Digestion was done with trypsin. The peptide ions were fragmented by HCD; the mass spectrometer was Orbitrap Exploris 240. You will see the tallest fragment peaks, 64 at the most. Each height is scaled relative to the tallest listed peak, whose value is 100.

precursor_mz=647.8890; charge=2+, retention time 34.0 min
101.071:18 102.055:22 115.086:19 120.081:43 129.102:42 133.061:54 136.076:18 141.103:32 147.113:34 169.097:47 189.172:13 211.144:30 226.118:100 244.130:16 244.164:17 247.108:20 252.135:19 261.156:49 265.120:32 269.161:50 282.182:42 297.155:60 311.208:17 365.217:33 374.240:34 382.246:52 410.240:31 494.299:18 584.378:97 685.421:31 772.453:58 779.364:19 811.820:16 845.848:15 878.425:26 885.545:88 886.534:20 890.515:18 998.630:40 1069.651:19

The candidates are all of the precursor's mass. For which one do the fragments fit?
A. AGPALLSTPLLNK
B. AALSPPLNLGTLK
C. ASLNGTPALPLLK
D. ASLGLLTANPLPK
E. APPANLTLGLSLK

A; AGPALLSTPLLNK. The b and y ion matches total 12 for A, 1 for B, 1 for C, 2 for D and 2 for E.

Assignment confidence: firm
Fragment ions: {"101.071": "a2", "129.102": "y1-H2O", "141.103": "internal PA-CO", "147.113": "y1", "169.097": "internal PA", "211.144": "internal PL", "226.118": "b3", "244.130": "y2-NH3", "261.156": "y2", "269.161": "a4", "282.182": "internal PAL", "297.155": "b4", "374.240": "y3", "382.246": "a5", "410.240": "b5", "584.378": "y5", "685.421": "y6", "772.453": "y7", "885.545": "y8", "998.630": "y9", "1069.651": "y10"}